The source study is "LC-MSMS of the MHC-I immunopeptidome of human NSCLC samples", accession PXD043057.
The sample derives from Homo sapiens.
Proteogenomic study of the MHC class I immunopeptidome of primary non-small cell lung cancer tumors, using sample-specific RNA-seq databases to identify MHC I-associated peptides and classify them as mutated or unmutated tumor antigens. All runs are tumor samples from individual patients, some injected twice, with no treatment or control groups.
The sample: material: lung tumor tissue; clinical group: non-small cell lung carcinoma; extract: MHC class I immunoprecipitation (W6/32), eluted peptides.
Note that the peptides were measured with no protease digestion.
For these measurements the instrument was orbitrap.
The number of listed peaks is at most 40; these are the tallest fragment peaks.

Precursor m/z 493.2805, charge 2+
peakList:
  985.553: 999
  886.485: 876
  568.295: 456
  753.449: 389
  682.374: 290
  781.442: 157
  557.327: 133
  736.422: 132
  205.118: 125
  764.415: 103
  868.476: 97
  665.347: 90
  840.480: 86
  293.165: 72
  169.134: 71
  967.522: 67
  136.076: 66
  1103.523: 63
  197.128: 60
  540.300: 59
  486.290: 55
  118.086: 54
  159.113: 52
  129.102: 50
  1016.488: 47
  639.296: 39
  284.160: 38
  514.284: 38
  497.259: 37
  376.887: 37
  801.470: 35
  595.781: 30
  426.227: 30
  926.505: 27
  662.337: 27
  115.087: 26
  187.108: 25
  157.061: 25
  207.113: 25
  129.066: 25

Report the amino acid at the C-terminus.
The residue is valine (V).

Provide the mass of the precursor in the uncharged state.
984.546 Da, obtained as 2 × (m/z − 1.00728).

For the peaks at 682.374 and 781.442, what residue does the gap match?
The separation is 99.068, consistent with valine (V) at residue mass 99.068.

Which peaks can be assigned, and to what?
118.086 -> y1+, 205.118 -> y2+, 514.284 -> b4+, 293.165 -> b5++, 682.374 -> b6+, 781.442 -> b7+, 868.476 -> b8+, 187.108 -> y2-H2O+, 497.259 -> b4-NH3+, 568.295 -> b5-NH3+, 284.160 -> b5-H2O++, 665.347 -> b6-NH3+, 764.415 -> b7-NH3+, 426.227 -> b8-NH3++, 486.290 -> a4+, 753.449 -> a7+, 840.480 -> a8+, 985.553 -> prec+

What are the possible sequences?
{"RRNSAPVSV": "very high, 99%"}

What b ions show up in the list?
b4, b5, b6, b7 and b8.

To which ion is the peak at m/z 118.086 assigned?
The peak at m/z 118.086 is the ion y1+, which here means the last residue (V), charge 1+.

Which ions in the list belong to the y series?
y1 and y2.

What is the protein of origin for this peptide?
Rho GTPase-activating protein 31 (ARHGAP31, Q2M1Z3), residues 1175 to 1183.